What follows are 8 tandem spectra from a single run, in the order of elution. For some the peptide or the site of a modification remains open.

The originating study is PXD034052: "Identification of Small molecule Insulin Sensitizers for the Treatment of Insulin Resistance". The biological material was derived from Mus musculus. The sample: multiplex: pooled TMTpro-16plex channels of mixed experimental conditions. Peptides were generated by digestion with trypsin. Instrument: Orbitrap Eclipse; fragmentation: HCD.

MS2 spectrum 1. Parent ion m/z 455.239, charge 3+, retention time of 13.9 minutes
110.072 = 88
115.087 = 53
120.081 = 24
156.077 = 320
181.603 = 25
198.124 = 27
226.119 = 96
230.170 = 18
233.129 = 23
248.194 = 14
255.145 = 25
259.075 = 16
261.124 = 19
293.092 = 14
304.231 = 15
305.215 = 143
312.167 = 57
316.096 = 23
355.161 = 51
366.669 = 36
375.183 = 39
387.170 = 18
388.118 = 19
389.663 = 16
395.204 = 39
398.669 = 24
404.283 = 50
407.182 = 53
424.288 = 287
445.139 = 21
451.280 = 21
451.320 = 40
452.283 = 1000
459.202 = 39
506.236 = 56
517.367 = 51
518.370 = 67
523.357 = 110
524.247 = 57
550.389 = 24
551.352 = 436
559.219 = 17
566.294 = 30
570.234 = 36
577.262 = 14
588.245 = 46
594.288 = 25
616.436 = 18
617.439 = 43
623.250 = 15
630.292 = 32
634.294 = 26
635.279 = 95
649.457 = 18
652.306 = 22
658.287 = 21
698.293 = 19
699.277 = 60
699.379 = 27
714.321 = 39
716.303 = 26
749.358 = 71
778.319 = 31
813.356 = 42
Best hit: (+304.21)-FVPQEM(+15.99)GVH (prob. 0.99)
Calculated mass: 1362.6927 Da
Residues the ladder does not order: none
Matched peaks: imm. H = 110.072; imm. F = 120.081; y1+ = 156.077; internal-PQ-CO = 198.124; internal-PQ = 226.119; y2+ = 255.145; cleaved tag = 305.215; y3+ = 312.167; internal-PQE = 355.161; y7-CH4SO++ = 375.183; y4-CH4SO+ = 395.204; y7-NH3++ = 398.669; y7++ = 407.182; a1+ = 424.288; b1+ = 452.283; y4+ = 459.202; a2+ = 523.357; y5-CH4SO+ = 524.247; b2+ = 551.352; internal-PQEM(+15.99)G = 559.219; y5-H2O+ = 570.234; y5+ = 588.245; y6-CH4SO+ = 652.306; internal-PQEM(+15.99)GV = 658.287; y6-H2O+ = 698.293; y6-NH3+ = 699.277; y6+ = 716.303; y7-CH4SO+ = 749.358; y7+ = 813.356

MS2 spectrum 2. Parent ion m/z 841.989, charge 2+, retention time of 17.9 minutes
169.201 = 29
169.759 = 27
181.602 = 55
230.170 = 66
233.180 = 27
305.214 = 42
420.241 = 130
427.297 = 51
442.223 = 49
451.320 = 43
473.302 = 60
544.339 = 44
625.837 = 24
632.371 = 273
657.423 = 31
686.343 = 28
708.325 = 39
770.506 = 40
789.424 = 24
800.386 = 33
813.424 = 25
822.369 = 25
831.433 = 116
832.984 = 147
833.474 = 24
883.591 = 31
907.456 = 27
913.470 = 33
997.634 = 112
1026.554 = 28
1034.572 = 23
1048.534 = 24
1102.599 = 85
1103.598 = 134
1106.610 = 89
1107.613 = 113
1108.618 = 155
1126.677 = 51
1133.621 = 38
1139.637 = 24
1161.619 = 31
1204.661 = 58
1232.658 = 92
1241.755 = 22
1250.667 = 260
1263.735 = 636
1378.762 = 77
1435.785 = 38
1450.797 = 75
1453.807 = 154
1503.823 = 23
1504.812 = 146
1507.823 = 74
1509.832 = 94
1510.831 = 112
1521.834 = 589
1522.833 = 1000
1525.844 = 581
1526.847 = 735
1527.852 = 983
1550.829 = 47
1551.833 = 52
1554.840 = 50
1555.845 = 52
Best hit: no confident match

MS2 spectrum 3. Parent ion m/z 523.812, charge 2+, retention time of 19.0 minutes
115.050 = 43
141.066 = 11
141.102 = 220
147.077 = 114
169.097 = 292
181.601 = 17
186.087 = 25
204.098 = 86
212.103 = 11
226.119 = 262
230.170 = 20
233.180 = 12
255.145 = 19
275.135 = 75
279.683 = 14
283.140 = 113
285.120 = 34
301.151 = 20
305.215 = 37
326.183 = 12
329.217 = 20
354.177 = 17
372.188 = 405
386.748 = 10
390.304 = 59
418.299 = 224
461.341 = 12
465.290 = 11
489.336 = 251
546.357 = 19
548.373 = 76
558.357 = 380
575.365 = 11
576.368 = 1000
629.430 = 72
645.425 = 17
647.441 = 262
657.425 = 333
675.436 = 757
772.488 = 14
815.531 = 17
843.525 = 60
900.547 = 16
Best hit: (+304.21)-LASVPAGGA (prob. 0.99)
Calculated mass: 1045.6092 Da
Residues the ladder does not order: G8-A9
Matched peaks: internal-GG = 115.050; internal-PA-CO = 141.102; y2+ = 147.077; internal-PA = 169.097; y3-H2O+ = 186.087; y3+ = 204.098; internal-PAG = 226.119; y4+ = 275.135; internal-PAGG = 283.140; cleaved tag = 305.215; y5+ = 372.188; a1+ = 390.304; b1+ = 418.299; a2+ = 461.341; b2+ = 489.336; a3+ = 548.373; b3-H2O+ = 558.357; b3+ = 576.368; a4+ = 647.441; b4-H2O+ = 657.425; b4+ = 675.436; b5+ = 772.488; a6+ = 815.531; b6+ = 843.525; b7+ = 900.547

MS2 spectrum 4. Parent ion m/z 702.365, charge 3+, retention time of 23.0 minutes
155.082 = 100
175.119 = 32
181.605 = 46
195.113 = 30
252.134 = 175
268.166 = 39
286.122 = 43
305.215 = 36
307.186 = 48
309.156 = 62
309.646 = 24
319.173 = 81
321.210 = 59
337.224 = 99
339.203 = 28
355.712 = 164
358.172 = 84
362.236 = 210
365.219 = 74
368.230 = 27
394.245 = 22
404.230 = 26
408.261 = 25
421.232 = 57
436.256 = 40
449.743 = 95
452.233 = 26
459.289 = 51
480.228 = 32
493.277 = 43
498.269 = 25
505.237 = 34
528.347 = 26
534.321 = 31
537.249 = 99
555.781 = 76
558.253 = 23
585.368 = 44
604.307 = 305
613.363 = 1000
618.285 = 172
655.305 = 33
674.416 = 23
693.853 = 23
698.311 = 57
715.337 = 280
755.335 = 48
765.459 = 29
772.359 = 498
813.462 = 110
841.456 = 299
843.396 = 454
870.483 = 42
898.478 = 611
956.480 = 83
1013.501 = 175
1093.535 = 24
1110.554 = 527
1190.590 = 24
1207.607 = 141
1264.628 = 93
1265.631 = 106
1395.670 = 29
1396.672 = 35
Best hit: (+304.21)-GPPGPMGPPGLAGPP(+15.99)GESGR (prob. 0.90)
Calculated mass: 2104.0696 Da
Residues the ladder does not order: P3-G4, G16-E17, S18-G19
Matched peaks: internal-PG = 155.082; y1+ = 175.119; internal-PP = 195.113; internal-PPG = 252.134; internal-PGL = 268.166; internal-GPM = 286.122; cleaved tag = 305.215; internal-GPPG = 309.156; y6++ = 309.646; y3+ = 319.173; internal-PGLA = 339.203; y7++ = 358.172; b1+ = 362.236; internal-PPGL = 365.219; internal-PPGLA = 436.256; b2+ = 459.289; internal-PPGPM = 480.228; internal-PPGLAG = 493.277; y5+ = 505.237; a3+ = 528.347; internal-PPGPMG = 537.249; y12++ = 555.781; a4+ = 585.368; y13++ = 604.307; b4+ = 613.363; y6+ = 618.285; y7-NH3+ = 698.311; y7+ = 715.337; y8-NH3+ = 755.335; y8+ = 772.359; a6+ = 813.462; b6+ = 841.456; y9+ = 843.396; a7+ = 870.483; b7+ = 898.478; y10+ = 956.480; y11+ = 1013.501; y12-NH3+ = 1093.535; y12+ = 1110.554; y13-NH3+ = 1190.590; y13+ = 1207.607; y14+ = 1264.628; y14+ 13C = 1265.631; y15+ = 1395.670; y15+ 13C = 1396.672

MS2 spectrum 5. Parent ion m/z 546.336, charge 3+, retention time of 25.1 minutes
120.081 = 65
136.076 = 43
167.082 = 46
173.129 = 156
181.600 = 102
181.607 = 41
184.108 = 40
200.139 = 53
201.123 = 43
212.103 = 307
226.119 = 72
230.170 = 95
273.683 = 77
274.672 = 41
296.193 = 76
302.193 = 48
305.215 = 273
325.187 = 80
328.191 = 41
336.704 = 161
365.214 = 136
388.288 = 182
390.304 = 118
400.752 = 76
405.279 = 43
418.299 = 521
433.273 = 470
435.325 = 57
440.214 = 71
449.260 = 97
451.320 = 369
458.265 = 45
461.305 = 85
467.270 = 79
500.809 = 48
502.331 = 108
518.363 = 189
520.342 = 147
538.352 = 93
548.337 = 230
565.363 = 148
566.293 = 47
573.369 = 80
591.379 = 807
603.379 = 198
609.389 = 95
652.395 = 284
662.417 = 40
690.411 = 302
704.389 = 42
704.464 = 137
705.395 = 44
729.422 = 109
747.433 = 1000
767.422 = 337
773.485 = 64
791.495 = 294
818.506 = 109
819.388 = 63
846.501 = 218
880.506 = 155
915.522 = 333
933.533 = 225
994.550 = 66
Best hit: no peptide assigned

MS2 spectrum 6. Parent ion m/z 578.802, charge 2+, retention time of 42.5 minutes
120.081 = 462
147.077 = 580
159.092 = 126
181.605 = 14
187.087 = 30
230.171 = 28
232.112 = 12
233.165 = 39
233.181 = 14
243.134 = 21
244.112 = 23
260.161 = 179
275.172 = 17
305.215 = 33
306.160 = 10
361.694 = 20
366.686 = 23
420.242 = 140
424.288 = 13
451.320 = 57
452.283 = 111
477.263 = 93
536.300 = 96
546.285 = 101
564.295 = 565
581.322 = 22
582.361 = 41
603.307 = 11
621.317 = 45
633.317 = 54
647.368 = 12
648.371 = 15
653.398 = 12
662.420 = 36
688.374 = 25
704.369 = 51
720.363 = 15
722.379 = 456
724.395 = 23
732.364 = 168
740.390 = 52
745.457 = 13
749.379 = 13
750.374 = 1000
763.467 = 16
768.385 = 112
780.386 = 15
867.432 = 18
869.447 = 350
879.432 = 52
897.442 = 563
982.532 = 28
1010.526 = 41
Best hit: (+304.21)-DGSWFIQ (prob. 0.99)
Calculated mass: 1155.5885 Da
Residues the ladder does not order: none
Matched peaks: imm. F = 120.081; y1+ = 147.077; imm. W = 159.092; y2-NH3+ = 243.134; y2+ = 260.161; cleaved tag = 305.215; b1+ = 420.242; b2+ = 477.263; a3+ = 536.300; b3-H2O+ = 546.285; b3+ = 564.295; a4+ = 722.379; b4-H2O+ = 732.364; b4+ = 750.374; a5+ = 869.447; b5-H2O+ = 879.432; b5+ = 897.442; a6+ = 982.532; b6+ = 1010.526

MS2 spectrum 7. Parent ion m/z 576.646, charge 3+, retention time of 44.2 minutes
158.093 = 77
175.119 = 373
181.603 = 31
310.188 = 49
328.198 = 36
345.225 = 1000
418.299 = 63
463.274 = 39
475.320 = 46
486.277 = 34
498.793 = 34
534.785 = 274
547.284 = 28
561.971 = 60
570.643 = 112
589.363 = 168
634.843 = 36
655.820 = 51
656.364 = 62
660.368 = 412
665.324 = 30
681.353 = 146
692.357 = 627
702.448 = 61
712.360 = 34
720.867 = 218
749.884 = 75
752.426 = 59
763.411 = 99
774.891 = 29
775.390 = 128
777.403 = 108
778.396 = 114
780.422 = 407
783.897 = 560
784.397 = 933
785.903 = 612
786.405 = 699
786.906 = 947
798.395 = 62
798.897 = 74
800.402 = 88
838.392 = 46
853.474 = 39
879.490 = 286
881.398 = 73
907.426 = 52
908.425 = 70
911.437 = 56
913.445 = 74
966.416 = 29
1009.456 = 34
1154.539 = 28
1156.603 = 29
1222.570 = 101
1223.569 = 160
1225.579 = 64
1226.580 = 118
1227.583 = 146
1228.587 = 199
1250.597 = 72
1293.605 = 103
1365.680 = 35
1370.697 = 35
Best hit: (+304.21)-IGNLQTDLSDGLR with a sodium ion in place of a proton (+21.982 Da); the site is not settled (prob. 0.90)
Matched peaks: y1-NH3+ = 158.093; y1+ = 175.119; y3-NH3+ = 328.198; y3+ = 345.225; b1+ = 418.299; b2+ = 475.320; y5+ = 547.284; p-H2O+++ = 570.643; b3+ = 589.363; y12++ = 655.820; y6+ = 660.368; b4+ = 702.448; y8-NH3+ = 881.398; y9-NH3+ = 1009.456; y12-NH3+ = 1293.605

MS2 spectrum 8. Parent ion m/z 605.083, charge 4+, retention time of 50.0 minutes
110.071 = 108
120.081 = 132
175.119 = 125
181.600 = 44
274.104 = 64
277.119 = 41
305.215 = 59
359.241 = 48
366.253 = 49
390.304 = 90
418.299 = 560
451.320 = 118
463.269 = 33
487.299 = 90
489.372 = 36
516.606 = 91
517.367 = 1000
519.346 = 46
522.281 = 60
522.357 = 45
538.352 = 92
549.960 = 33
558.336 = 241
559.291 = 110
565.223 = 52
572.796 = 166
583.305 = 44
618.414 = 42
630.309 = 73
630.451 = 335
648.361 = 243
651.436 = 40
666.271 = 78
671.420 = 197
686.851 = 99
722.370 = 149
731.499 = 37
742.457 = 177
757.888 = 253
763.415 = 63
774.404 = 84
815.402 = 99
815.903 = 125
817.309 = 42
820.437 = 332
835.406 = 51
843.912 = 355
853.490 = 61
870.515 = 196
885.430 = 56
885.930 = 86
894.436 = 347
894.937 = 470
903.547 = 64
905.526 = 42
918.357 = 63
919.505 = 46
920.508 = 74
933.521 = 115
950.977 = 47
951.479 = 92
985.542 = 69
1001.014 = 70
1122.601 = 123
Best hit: (+304.21)-IVITGDAALDHDQALAQAIR with a sodium ion in place of a proton (+21.982 Da) (unlocalised) (prob. 0.90)
Matched peaks: imm. H = 110.071; y1+ = 175.119; internal-TGD = 274.104; cleaved tag = 305.215; y3+ = 359.241; a1+ = 390.304; b1+ = 418.299; y4+ = 487.299; a2+ = 489.372; b2+ = 517.367; y5+ = 558.336; y11++ = 630.309; b3+ = 630.451; y6+ = 671.420; y12++ = 686.851; y13++ = 722.370; b4+ = 731.499; y7+ = 742.457; y14++ = 757.888; b12++ = 774.404; y15++ = 815.402; y15++ 13C = 815.903; y16-NH3++ = 835.406; y16++ = 843.912; y8-NH3+ = 853.490; y8+ = 870.515; y17-H2O++ = 885.430; y17-NH3++ = 885.930; y17++ = 894.436; y17++ 13C = 894.937; b6+ = 903.547; y18++ = 950.977; y18++ 13C = 951.479; y9+ = 985.542; y10+ = 1122.601